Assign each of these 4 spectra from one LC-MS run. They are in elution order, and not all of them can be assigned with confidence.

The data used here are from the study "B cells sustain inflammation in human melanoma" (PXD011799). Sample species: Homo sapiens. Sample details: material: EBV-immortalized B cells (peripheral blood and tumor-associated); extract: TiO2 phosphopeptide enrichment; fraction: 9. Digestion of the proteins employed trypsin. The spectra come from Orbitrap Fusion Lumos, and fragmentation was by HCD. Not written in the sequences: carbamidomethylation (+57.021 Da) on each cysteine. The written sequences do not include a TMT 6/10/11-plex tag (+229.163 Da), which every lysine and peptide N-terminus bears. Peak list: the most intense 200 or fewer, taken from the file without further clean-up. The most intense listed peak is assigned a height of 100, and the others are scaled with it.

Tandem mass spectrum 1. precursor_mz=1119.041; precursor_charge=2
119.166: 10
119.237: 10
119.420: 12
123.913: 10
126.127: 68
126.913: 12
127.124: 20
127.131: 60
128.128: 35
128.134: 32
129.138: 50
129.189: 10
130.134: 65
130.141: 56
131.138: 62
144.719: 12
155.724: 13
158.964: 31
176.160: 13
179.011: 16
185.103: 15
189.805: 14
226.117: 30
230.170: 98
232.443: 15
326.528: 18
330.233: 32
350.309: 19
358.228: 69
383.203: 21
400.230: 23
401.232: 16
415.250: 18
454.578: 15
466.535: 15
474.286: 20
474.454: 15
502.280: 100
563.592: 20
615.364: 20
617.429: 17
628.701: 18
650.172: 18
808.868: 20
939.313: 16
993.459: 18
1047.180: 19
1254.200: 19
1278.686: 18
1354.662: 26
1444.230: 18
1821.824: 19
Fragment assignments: 126.13 = tag reporter, 127.12 = tag reporter, 127.13 = tag reporter, 128.13 = tag reporter, 128.13 = tag reporter, 129.14 = tag reporter, 130.13 = tag reporter, 130.14 = tag reporter, 131.14 = tag reporter, 230.17 = cleaved tag, 330.23 = a1, 358.23 = b1, 383.20 = y3-NH3, 400.23 = y3, 415.25 = b2, 474.29 = a3, 502.28 = b3, 615.36 = b4, 1354.66 = y12
Possible identities:
#1 QGSITS[Phospho]PQANEQSVTPQR [0.70]
#2 QGSIT[Phospho]SPQANEQSVTPQR [0.20]

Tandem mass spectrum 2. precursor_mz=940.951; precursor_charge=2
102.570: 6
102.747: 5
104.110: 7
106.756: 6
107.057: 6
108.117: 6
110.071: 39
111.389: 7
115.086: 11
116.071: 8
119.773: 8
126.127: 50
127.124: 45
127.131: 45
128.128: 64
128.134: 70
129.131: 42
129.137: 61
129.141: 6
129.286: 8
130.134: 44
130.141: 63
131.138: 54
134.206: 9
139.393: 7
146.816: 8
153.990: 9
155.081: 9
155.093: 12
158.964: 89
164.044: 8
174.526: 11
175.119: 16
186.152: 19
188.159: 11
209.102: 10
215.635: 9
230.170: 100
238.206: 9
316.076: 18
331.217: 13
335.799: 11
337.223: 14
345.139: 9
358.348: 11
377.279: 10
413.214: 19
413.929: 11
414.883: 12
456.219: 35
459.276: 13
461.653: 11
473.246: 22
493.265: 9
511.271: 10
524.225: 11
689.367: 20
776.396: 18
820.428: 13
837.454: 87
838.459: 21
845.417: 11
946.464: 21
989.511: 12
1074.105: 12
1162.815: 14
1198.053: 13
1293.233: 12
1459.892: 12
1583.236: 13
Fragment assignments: 126.13 = tag reporter, 127.12 = tag reporter, 127.13 = tag reporter, 128.13 = tag reporter, 128.13 = tag reporter, 129.13 = tag reporter, 129.14 = tag reporter, 129.14 = tag reporter, 130.13 = tag reporter, 130.14 = tag reporter, 131.14 = tag reporter, 175.12 = y1, 230.17 = cleaved tag, 331.22 = b1, 456.22 = y5-NH3, 459.28 = b2, 473.25 = y5, 689.37 = b4, 776.40 = b5, 820.43 = y9-NH3, 837.45 = y9, 838.46 = y9 isotope, 845.42 = b6-H2O, 946.46 = b7-H3PO4
Possible identities:
#1 TQTESST[Phospho]PPGIPGGSR [0.45]
#2 TQTESS[Phospho]TPPGIPGGSR [0.40]

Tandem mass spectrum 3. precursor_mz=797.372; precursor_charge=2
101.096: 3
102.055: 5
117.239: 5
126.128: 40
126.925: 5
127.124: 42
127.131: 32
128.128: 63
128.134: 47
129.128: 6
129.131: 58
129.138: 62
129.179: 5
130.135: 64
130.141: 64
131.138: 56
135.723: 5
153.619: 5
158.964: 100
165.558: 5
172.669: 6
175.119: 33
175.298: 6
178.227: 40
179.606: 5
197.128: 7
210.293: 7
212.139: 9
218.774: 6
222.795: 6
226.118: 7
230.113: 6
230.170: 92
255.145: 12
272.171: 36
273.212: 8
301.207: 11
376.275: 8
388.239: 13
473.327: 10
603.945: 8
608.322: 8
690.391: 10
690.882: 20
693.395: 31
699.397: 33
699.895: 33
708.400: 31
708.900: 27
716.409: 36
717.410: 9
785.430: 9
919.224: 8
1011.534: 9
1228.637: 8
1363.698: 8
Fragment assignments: 126.13 = tag reporter, 127.12 = tag reporter, 127.13 = tag reporter, 128.13 = tag reporter, 128.13 = tag reporter, 129.13 = tag reporter, 129.13 = tag reporter, 129.14 = tag reporter, 130.14 = tag reporter, 130.14 = tag reporter, 131.14 = tag reporter, 175.12 = y1, 230.17 = cleaved tag, 255.15 = y2-NH3, 272.17 = y2, 273.21 = a1, 301.21 = b1, 388.24 = b2, 716.41 = y6, 717.41 = y6 isotope, 785.43 = y7-H3PO4
Possible identities:
#1 ASS[Phospho]RS[Phospho]PVFTPR [0.85]
#2 ASS[Phospho]RSPVFT[Phospho]PR [0.05]
#3 AS[Phospho]SRS[Phospho]PVFTPR [0.05]
Calculated mass: 1592.7316 Da

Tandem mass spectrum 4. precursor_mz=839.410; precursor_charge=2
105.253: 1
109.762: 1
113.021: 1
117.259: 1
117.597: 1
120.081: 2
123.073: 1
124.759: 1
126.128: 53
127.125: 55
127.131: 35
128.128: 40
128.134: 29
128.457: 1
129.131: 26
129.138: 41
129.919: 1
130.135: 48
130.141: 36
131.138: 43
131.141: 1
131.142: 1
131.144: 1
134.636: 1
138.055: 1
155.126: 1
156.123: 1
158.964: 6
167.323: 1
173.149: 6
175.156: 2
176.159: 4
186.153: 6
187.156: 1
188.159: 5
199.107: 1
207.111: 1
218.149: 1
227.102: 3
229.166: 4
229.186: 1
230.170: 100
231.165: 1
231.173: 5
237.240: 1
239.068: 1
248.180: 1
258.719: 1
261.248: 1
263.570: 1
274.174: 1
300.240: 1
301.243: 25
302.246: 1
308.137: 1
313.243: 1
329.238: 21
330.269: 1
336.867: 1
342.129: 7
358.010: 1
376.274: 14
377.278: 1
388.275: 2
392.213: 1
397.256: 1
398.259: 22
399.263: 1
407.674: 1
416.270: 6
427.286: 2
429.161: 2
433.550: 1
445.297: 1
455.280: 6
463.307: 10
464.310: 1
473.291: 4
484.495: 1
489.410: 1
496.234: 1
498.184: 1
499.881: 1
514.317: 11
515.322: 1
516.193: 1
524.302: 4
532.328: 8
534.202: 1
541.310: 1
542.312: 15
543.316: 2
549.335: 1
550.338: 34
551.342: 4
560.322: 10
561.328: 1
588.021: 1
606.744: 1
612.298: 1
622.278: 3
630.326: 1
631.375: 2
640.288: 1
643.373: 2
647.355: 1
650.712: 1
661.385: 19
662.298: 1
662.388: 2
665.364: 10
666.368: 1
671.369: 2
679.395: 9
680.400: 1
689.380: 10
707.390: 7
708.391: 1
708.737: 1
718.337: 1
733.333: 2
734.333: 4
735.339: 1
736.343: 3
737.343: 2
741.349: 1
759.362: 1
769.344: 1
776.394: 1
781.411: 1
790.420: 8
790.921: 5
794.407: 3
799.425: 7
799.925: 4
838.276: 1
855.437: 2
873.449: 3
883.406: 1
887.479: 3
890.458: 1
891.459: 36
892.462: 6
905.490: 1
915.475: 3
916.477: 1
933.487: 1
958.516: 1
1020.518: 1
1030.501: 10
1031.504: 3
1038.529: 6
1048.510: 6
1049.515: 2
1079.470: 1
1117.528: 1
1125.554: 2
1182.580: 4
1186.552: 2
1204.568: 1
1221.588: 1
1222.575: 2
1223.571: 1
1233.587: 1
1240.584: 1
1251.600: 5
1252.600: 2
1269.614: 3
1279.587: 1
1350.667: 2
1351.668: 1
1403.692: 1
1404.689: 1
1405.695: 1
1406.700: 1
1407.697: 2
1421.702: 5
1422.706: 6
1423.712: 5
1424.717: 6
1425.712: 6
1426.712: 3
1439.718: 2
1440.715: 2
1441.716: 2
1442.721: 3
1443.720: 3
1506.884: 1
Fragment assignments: 120.08 = imm F, 126.13 = tag reporter, 127.13 = tag reporter, 127.13 = tag reporter, 128.13 = tag reporter, 128.13 = tag reporter, 129.13 = tag reporter, 129.14 = tag reporter, 130.14 = tag reporter, 130.14 = tag reporter, 131.14 = tag reporter, 131.14 = tag reporter, 131.14 = tag reporter, 131.14 = tag reporter, 199.11 = int. PE-CO, 227.10 = int. PE, 230.17 = cleaved tag, 231.17 = cleaved tag isotope, 301.24 = a1, 302.25 = a1 isotope, 329.24 = b1, 342.13 = int. PED, 376.27 = y1, 377.28 = y1 isotope, 398.26 = b2-H3PO4, 399.26 = b2-H3PO4 isotope, 429.16 = int. PEDS, 445.30 = y2-H2O, 455.28 = b3-H3PO4, 463.31 = y2, 464.31 = y2 isotope, 496.23 = b2, 516.19 = int. PEDSS, 532.33 = y3-H2O, 542.31 = b4-H3PO4, 543.32 = b4-H3PO4 isotope, 550.34 = y3, 551.34 = y3 isotope, 612.30 = a4, 622.28 = b4-H2O, 640.29 = b4, 647.36 = y4-H2O, 665.36 = y4, 666.37 = y4 isotope, 689.38 = b5-H3PO4, 769.34 = b5-H2O, 776.39 = y5-H2O, 790.42 = precursor-H3PO4(2+), 790.92 = precursor-H3PO4(2+) isotope, 794.41 = y5, 873.45 = y6-H2O, 891.46 = y6, 892.46 = y6 isotope, 915.48 = b7-H3PO4, 916.48 = b7-H3PO4 isotope, 1020.52 = y7-H2O, 1030.50 = b8-H3PO4, 1031.50 = b8-H3PO4 isotope, 1038.53 = y7, 1117.53 = b9-H3PO4, 1125.55 = y8, 1182.58 = y9, 1204.57 = b10-H3PO4, 1251.60 = y10-H3PO4, 1252.60 = y10-H3PO4 isotope
Possible identities:
#1 VS[Phospho]GSFPEDSSK [0.80]
#2 VSGS[Phospho]FPEDSSK [0.15]